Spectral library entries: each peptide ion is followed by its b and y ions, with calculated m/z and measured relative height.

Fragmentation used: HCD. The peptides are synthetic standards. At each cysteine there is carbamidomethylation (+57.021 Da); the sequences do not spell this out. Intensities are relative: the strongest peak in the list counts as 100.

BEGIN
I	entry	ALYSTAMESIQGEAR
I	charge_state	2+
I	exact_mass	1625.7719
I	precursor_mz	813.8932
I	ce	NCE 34
175.119/25 (y1); 185.128/57 (b2); 246.156/5 (y2)
348.192/5 (b3); 432.220/7 (y4); 560.279/100 (y5)
673.363/3 (y6); 760.395/15 (y7); 889.437/21 (y8)
1020.478/25 (y9); 1091.515/26 (y10); 1192.563/11 (y11)
1279.595/15 (y12); 1442.658/5 (y13)
END

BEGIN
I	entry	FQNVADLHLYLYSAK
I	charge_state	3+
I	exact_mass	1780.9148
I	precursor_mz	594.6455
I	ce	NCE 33
147.113/49 (y1); 218.150/34 (y2); 276.134/100 (b2)
305.182/57 (y3); 390.177/29 (b3); 463.230/3 (b8++)
468.245/43 (y4); 497.771/56 (y8++); 554.313/40 (y9++)
581.329/34 (y5); 611.827/21 (y10++); 647.346/56 (y11++)
696.880/18 (y12++); 744.393/92 (y6); 753.901/35 (y13++)
818.412/3 (b14++); 857.477/97 (y7); 994.536/66 (y8)
1107.620/21 (y9); 1222.647/29 (y10); 1293.684/54 (y11)
END

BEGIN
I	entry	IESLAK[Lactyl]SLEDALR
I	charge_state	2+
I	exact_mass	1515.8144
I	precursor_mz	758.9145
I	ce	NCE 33
175.119/100 (y1); 243.134/29 (b2); 288.203/7 (y2)
330.166/19 (b3); 359.240/15 (y3); 474.267/15 (y4)
603.310/7 (y5); 702.372/10 (y12++); 803.426/28 (y7)
1003.542/30 (y8); 1074.579/27 (y9); 1274.695/12 (y11)
END

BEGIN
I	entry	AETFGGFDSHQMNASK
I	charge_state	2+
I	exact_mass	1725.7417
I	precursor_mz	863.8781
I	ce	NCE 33
147.113/31 (y1); 201.087/100 (b2); 234.145/38 (y2)
302.135/70 (b3); 305.182/24 (y3); 419.225/27 (y4)
550.265/20 (y5); 611.269/14 (y11++); 639.780/50 (y12++)
678.324/19 (y6); 713.314/41 (y13++); 902.415/35 (y8)
1017.442/26 (y9); 1164.510/27 (y10); 1177.491/16 (b11)
1221.532/37 (y11); 1278.553/91 (y12); 1425.622/26 (y13)
END

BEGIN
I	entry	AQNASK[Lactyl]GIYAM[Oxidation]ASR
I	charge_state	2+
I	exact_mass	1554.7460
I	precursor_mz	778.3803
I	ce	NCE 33
175.119/100 (y1); 200.103/58 (b2); 262.151/6 (y2)
314.146/37 (b3); 333.188/12 (y3); 365.180/11 (b7++)
385.183/19 (b4); 472.215/6 (b5); 551.261/19 (y5)
714.324/33 (y6); 827.408/7 (y7); 884.429/90 (y8)
1084.546/28 (y9); 1171.578/40 (y10); 1242.615/17 (y11)
1356.658/23 (y12)
END

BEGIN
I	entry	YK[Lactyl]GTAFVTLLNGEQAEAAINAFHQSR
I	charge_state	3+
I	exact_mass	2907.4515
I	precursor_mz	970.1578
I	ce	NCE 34
175.119/96 (y1); 262.151/30 (y2); 264.138/6 (y4++)
364.187/76 (b2); 373.191/6 (y6++); 390.210/39 (y3)
421.208/42 (b3); 470.742/6 (b8++); 522.256/9 (b4)
527.268/57 (y4); 593.293/13 (b5); 657.831/7 (y12++)
674.337/40 (y5); 740.361/13 (b6); 745.374/41 (y6)
814.892/8 (y15++); 859.417/100 (y7); 928.456/15 (y17++)
940.477/20 (b8); 972.501/58 (y8); 984.998/7 (y18++)
1035.522/15 (y19++); 1043.538/70 (y9); 1085.056/8 (y20++)
1114.575/83 (y10); 1243.618/66 (y11); 1244.633/60 (y23++)
1314.655/67 (y12); 1442.714/35 (y13); 1571.756/13 (y14)
1628.778/32 (y15); 1742.820/29 (y16); 1855.905/21 (y17)
END

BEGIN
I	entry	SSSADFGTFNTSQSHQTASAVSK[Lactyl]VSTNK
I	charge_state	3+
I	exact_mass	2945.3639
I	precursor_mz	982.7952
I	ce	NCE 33
175.071/23 (b2); 181.605/45 (y3++); 261.156/29 (y2)
362.203/43 (y3); 448.167/22 (b5); 449.235/100 (y4)
548.304/39 (y5); 835.452/58 (y7); 934.520/29 (y8)
1092.589/32 (y10); 1097.540/48 (y20++); 1148.064/49 (y21++)
1163.627/33 (y11); 1176.575/43 (y22++); 1264.674/55 (y12)
1307.623/44 (y24++)
END

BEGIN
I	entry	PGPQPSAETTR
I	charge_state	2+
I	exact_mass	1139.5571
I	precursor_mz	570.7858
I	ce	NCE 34
155.081/9 (b2); 175.119/4 (y1); 252.134/2 (b3)
276.167/1 (y2); 377.214/3 (y3); 380.193/15 (b4)
381.193/4 (y7++); 493.749/10 (y9++); 506.257/2 (y4)
522.259/4 (y10++); 577.294/3 (y5); 664.326/5 (y6)
761.379/100 (y7); 889.437/5 (y8); 986.490/5 (y9)
1043.512/12 (y10)
END

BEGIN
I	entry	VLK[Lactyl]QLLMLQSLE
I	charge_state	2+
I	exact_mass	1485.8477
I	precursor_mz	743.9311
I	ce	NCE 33
148.060/63 (y1); 213.160/15 (b2); 261.145/56 (y2)
348.177/14 (y3); 384.255/11 (b6++); 413.276/46 (b3)
449.775/8 (b7++); 476.235/9 (y4); 506.317/3 (b8++)
541.334/30 (b4); 589.319/7 (y5); 654.419/67 (b5)
720.360/2 (y6); 767.503/95 (b6); 898.543/100 (b7)
1011.627/20 (b8); 1226.718/5 (b10)
END

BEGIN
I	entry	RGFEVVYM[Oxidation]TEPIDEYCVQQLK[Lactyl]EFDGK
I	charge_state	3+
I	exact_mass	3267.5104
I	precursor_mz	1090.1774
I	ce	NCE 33
147.113/18 (y1); 204.134/35 (y2); 319.161/22 (y3)
466.230/39 (y4); 490.241/13 (b4); 499.742/7 (b8++)
589.309/21 (b5); 595.272/54 (y5); 632.333/15 (y10++)
688.378/53 (b6); 795.388/49 (y6); 851.441/35 (b7)
908.472/26 (y7); 998.476/22 (b8); 1036.531/24 (y8)
1164.589/53 (y9); 1228.567/100 (b10); 1263.658/17 (y10)
1438.703/9 (b12)
END

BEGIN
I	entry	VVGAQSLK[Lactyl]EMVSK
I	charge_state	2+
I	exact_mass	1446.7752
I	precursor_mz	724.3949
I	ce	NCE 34
147.113/31 (y1); 199.144/58 (b2); 234.145/54 (y2)
256.166/61 (b3); 327.203/10 (b4); 333.213/19 (y3)
455.261/5 (b5); 464.254/29 (y4); 593.296/41 (y5)
793.412/50 (y6); 906.496/32 (y7); 993.529/81 (y8)
1121.587/30 (y9); 1192.624/12 (y10); 1249.646/100 (y11)
1348.714/6 (y12)
END

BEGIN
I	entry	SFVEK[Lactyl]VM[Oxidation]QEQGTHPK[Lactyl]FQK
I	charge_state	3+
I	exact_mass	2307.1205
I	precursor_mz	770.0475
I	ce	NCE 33
147.113/12 (y1); 235.108/100 (b2); 275.171/8 (y2)
334.176/21 (b3); 422.240/19 (y3); 428.737/2 (y6++)
463.219/7 (b4); 479.261/1 (y7++); 507.772/3 (y8++)
571.801/4 (y9++); 622.356/7 (y4); 636.323/5 (y10++)
663.335/7 (b5); 700.352/8 (y11++); 719.409/94 (y5)
762.403/2 (b6); 773.870/36 (y12++); 823.404/23 (y13++)
856.468/14 (y6); 923.462/16 (y14++); 957.515/5 (y7)
987.983/13 (y15++); 1014.537/31 (y8); 1037.497/7 (b8)
1037.517/7 (y16++); 1142.595/13 (y9); 1271.638/17 (y10)
1294.598/2 (b10); 1399.696/12 (y11); 1546.732/8 (y12)
1645.800/4 (y13)
END

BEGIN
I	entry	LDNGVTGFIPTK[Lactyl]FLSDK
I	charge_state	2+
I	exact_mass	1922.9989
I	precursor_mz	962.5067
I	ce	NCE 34
147.113/8 (y1); 229.118/12 (b2); 262.140/6 (y2)
343.161/6 (b3); 349.172/16 (y3); 400.183/20 (b4)
462.256/12 (y4); 499.251/3 (b5); 609.324/24 (y5)
791.430/1 (y14++); 809.440/12 (y6); 910.488/6 (y7)
917.473/2 (b9); 1007.541/100 (y8); 1120.625/18 (y9)
1267.693/6 (y10); 1324.715/15 (y11); 1425.762/24 (y12)
END